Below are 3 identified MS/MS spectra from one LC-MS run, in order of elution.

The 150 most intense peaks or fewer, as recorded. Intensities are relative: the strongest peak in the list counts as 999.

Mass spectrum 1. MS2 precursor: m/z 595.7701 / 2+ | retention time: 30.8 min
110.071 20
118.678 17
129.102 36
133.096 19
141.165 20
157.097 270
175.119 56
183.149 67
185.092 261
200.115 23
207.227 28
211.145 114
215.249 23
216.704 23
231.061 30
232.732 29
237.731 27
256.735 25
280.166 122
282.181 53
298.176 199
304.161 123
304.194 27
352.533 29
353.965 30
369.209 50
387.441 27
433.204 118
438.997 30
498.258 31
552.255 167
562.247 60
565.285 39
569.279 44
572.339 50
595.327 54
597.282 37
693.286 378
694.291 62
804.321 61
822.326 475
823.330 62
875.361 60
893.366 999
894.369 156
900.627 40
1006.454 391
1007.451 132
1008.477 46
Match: SPLAQ(+0.98)MEEER
Confidence in the match: 0.99
Lower-ranked matches: none close
Chemical formula: C48H79N13O20S; Precursor error: -2.4 ppm; Matched intensity: 85%; Precursor neutral mass: 1189.526 Da
Assigned peaks:
y1+: 175.119
y2+: 304.161
y3+: 433.204
y4+: 562.247
y5+: 693.286
y6+: 822.326
y7+: 893.366
y8+: 1006.454
y9++: 552.255
b2+: 185.092
b3+: 298.176
b4+: 369.209
b5+: 498.258
y6-H2O+: 804.321
y7-H2O+: 875.361
b3-H2O+: 280.166
a2+: 157.097
int. PL-CO: 183.149
int. PL: 211.145
int. PLA: 282.181
y5+ M+1: 694.291
y6+ M+1: 823.330
y7+ M+1: 894.369
y8+ M+1: 1007.451

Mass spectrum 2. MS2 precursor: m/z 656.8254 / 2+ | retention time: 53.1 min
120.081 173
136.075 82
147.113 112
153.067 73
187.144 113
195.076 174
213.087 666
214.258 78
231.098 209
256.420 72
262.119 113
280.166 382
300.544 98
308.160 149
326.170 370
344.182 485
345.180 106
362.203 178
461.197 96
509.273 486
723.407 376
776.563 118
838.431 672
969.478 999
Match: (+42.01)-STLMDTLFNTK
Confidence in the match: 0.99
Lower-ranked matches: none close
Chemical formula: C57H93N13O20S; Precursor error: -1.4 ppm; Matched intensity: 77%; Precursor neutral mass: 1311.636 Da
Assigned peaks:
y1+: 147.113
y3+: 362.203
y4+: 509.273
y6+: 723.407
y7+: 838.431
y8+: 969.478
b2+: 231.098
b3+: 344.182
y3-NH3+: 345.180
b2-H2O+: 213.087
b3-H2O+: 326.170
int. FN: 262.119
immonium F: 120.081

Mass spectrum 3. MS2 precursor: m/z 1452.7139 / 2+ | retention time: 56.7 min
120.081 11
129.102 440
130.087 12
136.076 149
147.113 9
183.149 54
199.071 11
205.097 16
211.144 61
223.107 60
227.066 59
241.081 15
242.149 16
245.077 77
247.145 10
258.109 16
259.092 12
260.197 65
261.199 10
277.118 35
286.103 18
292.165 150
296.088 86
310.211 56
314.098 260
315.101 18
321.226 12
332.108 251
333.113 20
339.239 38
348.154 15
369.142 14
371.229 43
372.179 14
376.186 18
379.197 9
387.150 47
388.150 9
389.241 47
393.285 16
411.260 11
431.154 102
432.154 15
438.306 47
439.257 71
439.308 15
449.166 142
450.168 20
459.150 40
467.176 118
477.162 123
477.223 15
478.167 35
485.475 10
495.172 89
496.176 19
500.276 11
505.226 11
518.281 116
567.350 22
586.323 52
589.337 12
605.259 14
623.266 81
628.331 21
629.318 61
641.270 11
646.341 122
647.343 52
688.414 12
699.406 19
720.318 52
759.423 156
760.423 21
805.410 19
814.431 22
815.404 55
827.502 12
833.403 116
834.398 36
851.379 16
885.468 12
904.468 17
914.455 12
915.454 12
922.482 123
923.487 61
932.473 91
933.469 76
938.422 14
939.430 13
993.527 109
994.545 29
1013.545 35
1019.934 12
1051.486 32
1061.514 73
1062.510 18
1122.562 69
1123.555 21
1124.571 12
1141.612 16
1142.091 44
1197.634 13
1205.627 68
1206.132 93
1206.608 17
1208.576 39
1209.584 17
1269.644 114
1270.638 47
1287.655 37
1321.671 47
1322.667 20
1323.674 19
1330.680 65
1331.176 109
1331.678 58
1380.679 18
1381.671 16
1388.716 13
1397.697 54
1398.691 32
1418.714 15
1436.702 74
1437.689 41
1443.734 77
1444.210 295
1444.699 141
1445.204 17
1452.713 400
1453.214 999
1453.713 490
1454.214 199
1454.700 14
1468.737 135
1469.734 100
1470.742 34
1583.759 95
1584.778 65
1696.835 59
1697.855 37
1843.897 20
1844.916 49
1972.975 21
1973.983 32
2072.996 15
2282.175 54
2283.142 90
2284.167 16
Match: EDSYKPIVEFIDAQFEAYLQEELK
Confidence in the match: 0.99
Lower-ranked matches: none close
Chemical formula: C134H198N28O44; Precursor error: +0.5 ppm; Matched intensity: 85%; Precursor neutral mass: 2903.413 Da
Assigned peaks:
y1+: 147.113
y2+: 260.197
y3+: 389.241
y4+: 518.281
y5+: 646.341
y6+: 759.423
y7+: 922.482
y8+: 993.527
y9+: 1122.562
y10+: 1269.644
y11+: 1397.697
y12+: 1468.737
y13+: 1583.759
y14+: 1696.835
y15+: 1843.897
y16+: 1972.975
y19+: 2282.175
y20++: 1205.627
y22++: 1330.680
b2+: 245.077
b3+: 332.108
b4+: 495.172
b5+: 623.266
b6+: 720.318
b7+: 833.403
b8+: 932.473
b9+: 1061.514
b10+: 1208.576
b11+: 1321.671
b12+: 1436.702
y1-H2O+: 129.102
y1-NH3+: 130.087
y3-H2O+: 371.229
y4-H2O+: 500.276
y5-H2O+: 628.331
y5-NH3+: 629.318
y7-H2O+: 904.468
y11-NH3+: 1380.679
b2-H2O+: 227.066
b3-H2O+: 314.098
b4-H2O+: 477.162
b5-H2O+: 605.259
b7-H2O+: 815.404
b8-H2O+: 914.455
a4+: 467.176
a7+: 805.410
prec-NH3++: 1444.210
prec++: 1452.713
int. PI-CO: 183.149
int. PI: 211.144
int. EE-H2O: 241.081
int. LQ: 242.149
int. QE: 258.109
int. EE: 259.092
int. EF: 277.118
int. YK: 292.165
int. PIV: 310.211
int. KPI: 339.239
int. FEA: 348.154
int. QEE-H2O: 369.142
int. EEL: 372.179
int. VEF: 376.186
int. SYK: 379.197
int. QEE: 387.150
int. KPIV: 438.306
int. PIVE: 439.257
int. EFID: 505.226
int. PIVEF: 586.323
int. PIVEFI: 699.406
immonium F: 120.081
immonium Y: 136.076
y2+ M+1: 261.199
b3-H2O+ M+1: 315.101
b3+ M+1: 333.113
int. QEE M+1: 388.150
int. KPIV M+1: 439.308
b4-H2O+ M+1: 478.167
b4+ M+1: 496.176
y5+ M+1: 647.343
y6+ M+1: 760.423
b8-H2O+ M+1: 915.454
y7+ M+1: 923.487
b8+ M+1: 933.469
b9+ M+1: 1062.510
y9+ M+1: 1123.555
y20++ M+1: 1206.132
b10+ M+1: 1209.584
y10+ M+1: 1270.638
b11+ M+1: 1322.667
b11+ M+2: 1323.674
y22++ M+1: 1331.176
y22++ M+2: 1331.678
y11-NH3+ M+1: 1381.671
y11+ M+1: 1398.691
prec-NH3++ M+1: 1444.699
prec-NH3++ M+2: 1445.204
prec++ M+1: 1453.214
prec++ M+2: 1453.713
prec++ M+3: 1454.214
y12+ M+1: 1469.734
y12+ M+2: 1470.742
y16+ M+1: 1973.983

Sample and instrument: The sample was prepared from Homo sapiens. Protein digestion was performed with trypsin. Peptides were fragmented with HCD.